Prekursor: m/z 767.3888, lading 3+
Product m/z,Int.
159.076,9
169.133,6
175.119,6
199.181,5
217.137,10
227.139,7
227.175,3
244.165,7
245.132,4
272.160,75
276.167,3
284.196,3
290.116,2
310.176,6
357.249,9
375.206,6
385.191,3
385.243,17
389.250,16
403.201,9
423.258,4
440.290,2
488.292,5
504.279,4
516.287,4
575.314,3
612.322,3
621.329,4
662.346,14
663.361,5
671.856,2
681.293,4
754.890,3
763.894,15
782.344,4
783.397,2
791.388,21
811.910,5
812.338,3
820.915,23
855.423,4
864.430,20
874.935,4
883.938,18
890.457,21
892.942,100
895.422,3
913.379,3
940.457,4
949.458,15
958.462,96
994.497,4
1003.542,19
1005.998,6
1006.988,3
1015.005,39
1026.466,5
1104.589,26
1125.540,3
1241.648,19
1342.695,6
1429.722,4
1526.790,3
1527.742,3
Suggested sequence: TGIIMGSGGPSTHTLVESADITR - very high
Formula: C96H162N28O35S | Calculated mass: 2299.1478 Da | Error: -1.4 ppm | Intensity explained: 88% | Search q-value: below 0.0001 | Residues the ladder does not order: T1-G2
Assigned peaks: 892.942 [y18(2+)], 958.462 [b11], 272.160 [b3], 1015.005 [y20(2+)], 1104.589 [y10], 820.915 [y16(2+)], 791.388 [y7], 890.457 [y8], 864.430 [y17(2+)], 1241.648 [y11], 1003.542 [y9], 883.938 [y18-H2O(2+)], 385.243 [b4], 389.250 [y3], 763.894 [y14(2+)], 949.458 [y19-H2O(2+)], 662.346 [y6], 217.137 [internal-IM-CO], 357.249 [a4], 159.076 [b2], 244.165 [a3], 175.119 [y1], 1005.998 [y20-H2O(2+)], 1342.695 [y12], 199.181 [internal-II-CO], 488.292 [a5], 811.910 [y16-H2O(2+)], 855.423 [y17-H2O(2+)], 621.329 [y11(2+)], 516.287 [b5], 504.279 [y4], 245.132 [internal-IM], 940.457 [b11-H2O], 1429.722 [y13], 575.314 [y5], 1526.790 [y14], 276.167 [y2], 227.175 [internal-II], 754.890 [y14-H2O(2+)], 284.196 [internal-GII], 612.322 [y11-H2O(2+)], 783.397 [y15-H2O(2+)], 671.856 [y12(2+)]

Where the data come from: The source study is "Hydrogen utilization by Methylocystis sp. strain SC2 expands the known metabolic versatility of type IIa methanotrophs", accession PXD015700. The biological material was derived from Methylocystis hydrogenophila. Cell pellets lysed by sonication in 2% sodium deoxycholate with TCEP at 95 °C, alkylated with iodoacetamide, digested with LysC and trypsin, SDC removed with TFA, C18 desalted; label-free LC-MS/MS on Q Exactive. The sample: strain: SC2; material: cells. The peptides result from digestion with trypsin. The experiment used Q Exactive as its mass spectrometer.